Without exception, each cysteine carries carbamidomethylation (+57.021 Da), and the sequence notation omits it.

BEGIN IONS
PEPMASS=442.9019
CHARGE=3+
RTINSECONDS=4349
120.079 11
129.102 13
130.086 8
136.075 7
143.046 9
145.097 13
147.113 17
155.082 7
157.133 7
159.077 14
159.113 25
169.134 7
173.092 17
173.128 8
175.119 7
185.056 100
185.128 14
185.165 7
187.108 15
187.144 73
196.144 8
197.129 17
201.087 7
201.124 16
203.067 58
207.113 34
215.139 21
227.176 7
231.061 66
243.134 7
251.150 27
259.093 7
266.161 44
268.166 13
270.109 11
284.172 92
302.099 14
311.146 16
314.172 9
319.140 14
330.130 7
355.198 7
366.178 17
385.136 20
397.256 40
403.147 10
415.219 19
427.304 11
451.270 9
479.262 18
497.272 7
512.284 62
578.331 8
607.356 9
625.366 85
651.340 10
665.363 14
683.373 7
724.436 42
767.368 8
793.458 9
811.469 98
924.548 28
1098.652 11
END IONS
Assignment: DDATLSVLDIHK
Confidence: confident
Not ruled out: -
Chemical formula: C57H95N15O21 | Monoisotopic mass: 1325.6827 Da | Matched intensity: 71% | Bond coverage: 10 of 11 | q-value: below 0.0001 | Order taken from the database: none
Peak assignments:
m/z 147.113: y1
m/z 284.172: y2
m/z 397.256: y3
m/z 512.284: y4
m/z 625.366: y5
m/z 724.436: y6
m/z 811.469: y7
m/z 924.548: y8
m/z 231.061: b2
m/z 302.099: b3
m/z 403.147: b4
m/z 129.102: y1-H2O
m/z 130.086: y1-NH3
m/z 266.161: y2-H2O
m/z 607.356: y5-H2O
m/z 793.458: y7-H2O
m/z 385.136: b4-H2O
m/z 203.067: a2
m/z 145.097: int(AT-CO)
m/z 155.082: int(AT-H2O)
m/z 159.113: int(SV-CO)
m/z 173.092: int(AT)
m/z 173.128: int(LS-CO)
m/z 187.108: int(SV)
m/z 187.144: int(TL-CO)
m/z 197.129: int(TL-H2O)
m/z 201.124: int(LS)
m/z 215.139: int(TL)
m/z 251.150: int(IH)
m/z 366.178: int(DIH)
m/z 415.219: int(SVLD)
m/z 479.262: int(LDIH)

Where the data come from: Sample conditions: organism: Cuerna striata; material: spermatostyles (pooled from several males); extract: SDS-PAGE gel slice, in-gel tryptic digest; fraction: gel slice 4. Digestion of the proteins employed trypsin. Which instrument? Orbitrap Fusion Lumos.